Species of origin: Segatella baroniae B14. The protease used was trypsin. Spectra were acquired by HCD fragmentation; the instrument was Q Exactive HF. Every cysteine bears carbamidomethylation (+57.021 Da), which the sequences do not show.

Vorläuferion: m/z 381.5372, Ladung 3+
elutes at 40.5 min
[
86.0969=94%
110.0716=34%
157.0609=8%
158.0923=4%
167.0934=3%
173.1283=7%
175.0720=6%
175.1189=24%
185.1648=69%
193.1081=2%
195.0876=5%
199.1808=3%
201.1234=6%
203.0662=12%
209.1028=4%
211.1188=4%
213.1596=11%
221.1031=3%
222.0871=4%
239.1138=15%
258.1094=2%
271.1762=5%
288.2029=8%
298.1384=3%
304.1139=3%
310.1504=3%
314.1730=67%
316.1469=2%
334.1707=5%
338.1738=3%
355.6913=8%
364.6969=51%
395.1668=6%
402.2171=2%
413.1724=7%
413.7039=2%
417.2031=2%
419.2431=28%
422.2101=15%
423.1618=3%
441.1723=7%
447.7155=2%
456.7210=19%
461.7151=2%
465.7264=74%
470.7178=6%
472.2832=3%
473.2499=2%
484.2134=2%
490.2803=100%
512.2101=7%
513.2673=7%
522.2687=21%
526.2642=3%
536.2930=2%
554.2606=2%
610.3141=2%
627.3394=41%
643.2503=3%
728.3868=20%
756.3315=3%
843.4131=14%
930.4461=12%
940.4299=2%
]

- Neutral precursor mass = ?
  1141.590 Da [(m/z − 1.00728) × 3].

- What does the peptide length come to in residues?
  Length: 10 residues.

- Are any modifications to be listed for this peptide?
  None.

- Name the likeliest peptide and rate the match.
  VLSDTHAMLR
Chance of being right: 99%

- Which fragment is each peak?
  86.0969	imm(L/I)
110.0716	imm(H)
158.0923	y1-17
173.1283	LS-28 internal
175.0720	SD-28 internal
175.1189	y1
185.1648	a2
201.1234	LS internal
203.0662	SD internal
209.1028	HA internal
211.1188	TH-28 internal
213.1596	b2
221.1031	TH-18 internal
239.1138	TH internal
271.1762	y2-17
288.2029	y2
304.1139	SDT internal
310.1504	THA internal
314.1730	y5^2
355.6913	y6-18^2
364.6969	y6^2
402.2171	y3-17
419.2431	y3
422.2101	y7^2
441.1723	SDTH internal
456.7210	y8-18^2
465.7264	y8^2
473.2499	y4-17
490.2803	y4
513.2673	y9-18^2
522.2687	y9^2
610.3141	y5-17
627.3394	y5
728.3868	y6
843.4131	y7
930.4461	y8

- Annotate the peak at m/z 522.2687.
  m/z 522.2687 is y9^2: the last 9 residues (LSDTHAMLR), charge 2+.

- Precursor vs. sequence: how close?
  Taking 381.5377 as the calculated m/z, the error equals -1.4 ppm.